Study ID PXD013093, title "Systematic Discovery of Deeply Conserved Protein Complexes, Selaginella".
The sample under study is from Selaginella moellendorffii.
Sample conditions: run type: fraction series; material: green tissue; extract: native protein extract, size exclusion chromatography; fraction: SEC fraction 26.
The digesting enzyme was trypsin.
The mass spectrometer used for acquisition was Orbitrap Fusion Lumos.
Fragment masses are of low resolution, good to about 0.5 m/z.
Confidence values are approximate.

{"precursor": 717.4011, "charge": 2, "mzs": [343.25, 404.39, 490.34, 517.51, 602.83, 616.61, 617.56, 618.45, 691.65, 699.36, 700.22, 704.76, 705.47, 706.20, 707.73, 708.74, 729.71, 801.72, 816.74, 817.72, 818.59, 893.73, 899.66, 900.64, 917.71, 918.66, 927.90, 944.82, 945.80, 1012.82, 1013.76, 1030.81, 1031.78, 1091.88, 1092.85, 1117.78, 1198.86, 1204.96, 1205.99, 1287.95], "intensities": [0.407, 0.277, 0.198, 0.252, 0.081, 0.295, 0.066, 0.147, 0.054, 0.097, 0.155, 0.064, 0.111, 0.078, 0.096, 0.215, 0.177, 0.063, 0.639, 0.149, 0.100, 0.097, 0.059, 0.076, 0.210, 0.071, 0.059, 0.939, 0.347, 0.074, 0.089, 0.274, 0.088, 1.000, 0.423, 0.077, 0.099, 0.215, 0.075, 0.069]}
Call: NDLFQSLVLSVAK, 99%
Monoisotopic mass: 1432.7926 Da; Share of listed intensity explained: 89%; Bonds covered: 10 of 12; Observed mass: 1432.788 Da; Stretches of unproven order: N1-D2, V11-A12
Labelled peaks: 343.25 b3, 404.39 y4, 490.34 b4, 517.51 y5, 616.61 y6, 617.56 y6 iso1, 618.45 b5, 705.47 b6, 708.74 precursor-18^2, 729.71 y7, 801.72 b7-17, 816.74 y8, 817.72 y8 iso1, 899.66 b8-18, 900.64 b8-17, 917.71 b8, 918.66 b8 iso1, 944.82 y9, 945.80 y9 iso1, 1012.82 b9-18, 1013.76 b9-17, 1030.81 b9, 1031.78 b9 iso1, 1091.88 y10, 1092.85 y10 iso1, 1117.78 b10, 1198.86 b11-18, 1204.96 y11, 1205.99 y11 iso1, 1287.95 b12